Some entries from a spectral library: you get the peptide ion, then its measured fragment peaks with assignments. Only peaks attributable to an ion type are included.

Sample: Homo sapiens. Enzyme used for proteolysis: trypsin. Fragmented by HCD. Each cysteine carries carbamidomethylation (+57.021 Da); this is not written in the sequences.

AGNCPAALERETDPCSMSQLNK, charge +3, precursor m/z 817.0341
101.0711	22	a2
129.0659	19	b2
129.1021	89	y1-H2O
133.0430	20	C(cam) immonium
147.1125	25	y1
240.1336	31	int(PAA)
243.1081	43	b3
244.1314	5	y2-NH3
261.1571	17	y2
374.2387	11	y3
375.1426	5	a4
403.1381	28	b4
532.7465	18	y9^2+
589.3293	14	y5
736.3289	6	y19^3+
807.4029	18	y7
847.8704	6	y14^2+
904.4067	16	y15^2+
939.9343	20	y16^2+
975.4494	14	y17^2+
1015.4659	11	y18-NH3^2+
1023.9810	100	y18^2+
1064.4836	58	y9
1103.9849	14	y19^2+
Reliability: very high, 99%